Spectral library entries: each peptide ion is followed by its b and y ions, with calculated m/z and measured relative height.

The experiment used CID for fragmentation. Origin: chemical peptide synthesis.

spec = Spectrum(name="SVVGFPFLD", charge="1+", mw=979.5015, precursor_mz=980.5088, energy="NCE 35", ions=[(490.27, 7, "b5"), (491.25, 100, "y4"), (587.32, 2, "b6"), (638.32, 8, "y5"), (695.34, 17, "y6"), (734.39, 9, "b7"), (794.41, 23, "y7"), (847.47, 30, "b8")])

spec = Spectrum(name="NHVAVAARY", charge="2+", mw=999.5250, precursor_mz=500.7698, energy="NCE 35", ions=[(252.11, 62, "b2"), (338.18, 3, "y2"), (351.18, 51, "b3"), (409.22, 8, "y3"), (410.23, 34, "b8^2"), (422.21, 16, "b4"), (443.75, 21, "y8^2"), (480.26, 21, "y4"), (521.28, 10, "b5"), (579.32, 25, "y5"), (592.32, 5, "b6"), (650.36, 100, "y6"), (749.43, 75, "y7")])

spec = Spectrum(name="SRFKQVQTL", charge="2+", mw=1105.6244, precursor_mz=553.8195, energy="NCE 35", ions=[(233.15, 26, "y2"), (244.14, 18, "b2"), (260.16, 3, "b4^2"), (324.18, 15, "b5^2"), (358.72, 1, "y6^2"), (361.21, 11, "y3"), (373.72, 14, "b6^2"), (391.21, 12, "b3"), (432.25, 3, "y7^2"), (437.75, 36, "b7^2"), (460.28, 5, "y4"), (488.27, 100, "b8^2"), (510.30, 5, "y8^2"), (519.30, 62, "b4"), (588.34, 8, "y5"), (647.36, 49, "b5"), (716.43, 4, "y6"), (746.43, 88, "b6"), (863.50, 14, "y7"), (874.49, 62, "b7"), (975.54, 3, "b8")])

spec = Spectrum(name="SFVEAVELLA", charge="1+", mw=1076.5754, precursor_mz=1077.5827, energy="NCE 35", ions=[(615.37, 3, "y6"), (633.32, 2, "b6"), (744.41, 9, "y7"), (762.37, 5, "b7"), (875.45, 38, "b8"), (988.53, 100, "b9"), (990.55, 1, "y9")])

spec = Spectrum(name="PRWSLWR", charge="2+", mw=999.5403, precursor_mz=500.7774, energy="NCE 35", ions=[(175.12, 38, "y1"), (254.16, 32, "b2"), (361.20, 8, "y2"), (413.72, 14, "b6^2"), (440.24, 4, "b3"), (452.25, 22, "y6^2"), (474.28, 10, "y3"), (527.27, 4, "b4"), (561.31, 22, "y4"), (640.36, 42, "b5"), (747.39, 100, "y5"), (826.44, 70, "b6")])